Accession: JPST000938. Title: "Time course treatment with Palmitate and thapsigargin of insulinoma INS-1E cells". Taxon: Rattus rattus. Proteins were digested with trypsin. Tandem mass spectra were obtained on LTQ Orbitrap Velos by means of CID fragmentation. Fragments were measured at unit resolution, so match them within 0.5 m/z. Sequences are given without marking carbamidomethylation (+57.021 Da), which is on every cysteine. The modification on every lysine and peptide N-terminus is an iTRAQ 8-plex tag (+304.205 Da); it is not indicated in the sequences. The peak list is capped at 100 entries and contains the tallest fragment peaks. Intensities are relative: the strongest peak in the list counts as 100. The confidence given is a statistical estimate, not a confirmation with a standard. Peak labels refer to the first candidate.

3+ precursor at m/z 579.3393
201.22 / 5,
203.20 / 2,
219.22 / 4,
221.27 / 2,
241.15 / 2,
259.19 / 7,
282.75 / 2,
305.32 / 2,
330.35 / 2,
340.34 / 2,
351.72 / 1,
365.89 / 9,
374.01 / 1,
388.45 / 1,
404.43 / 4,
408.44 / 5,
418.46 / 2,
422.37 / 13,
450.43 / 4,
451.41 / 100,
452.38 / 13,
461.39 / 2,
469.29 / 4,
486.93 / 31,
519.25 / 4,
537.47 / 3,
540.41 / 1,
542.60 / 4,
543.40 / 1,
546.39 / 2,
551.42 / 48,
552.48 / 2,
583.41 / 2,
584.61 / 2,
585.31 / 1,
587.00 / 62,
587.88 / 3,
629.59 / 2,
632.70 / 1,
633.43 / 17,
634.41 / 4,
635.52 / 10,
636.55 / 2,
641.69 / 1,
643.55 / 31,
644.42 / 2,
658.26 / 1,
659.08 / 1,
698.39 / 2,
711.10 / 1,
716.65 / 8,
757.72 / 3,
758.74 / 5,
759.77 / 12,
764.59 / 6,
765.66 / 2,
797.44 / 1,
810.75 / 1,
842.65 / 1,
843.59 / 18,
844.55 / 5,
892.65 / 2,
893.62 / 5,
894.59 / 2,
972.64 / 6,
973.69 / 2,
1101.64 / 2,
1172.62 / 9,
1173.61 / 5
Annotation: 365.89 is b4++; 404.43 is b1; 422.37 is b5++; 451.41 is y1; 452.38 is y1 isotope; 486.93 is b6++; 519.25 is b2; 542.60 is b7-H2O++; 551.42 is b7++; 587.00 is b8++; 633.43 is b3; 635.52 is y3; 636.55 is y3 isotope; 643.55 is b9++; 764.59 is y4; 765.66 is y4 isotope; 843.59 is b5; 844.55 is b5 isotope; 893.62 is y5; 894.59 is y5 isotope; 972.64 is b6; 973.69 is b6 isotope; 1101.64 is b7; 1172.62 is b8; 1173.61 is b8 isotope
Best hit: VDNPLEEAIK
P(correct): 99%
Monoisotopic mass: 1734.9977 Da
Intensity explained: 78%
Cleavages seen: 9 of 9
Stretches of unproven order: none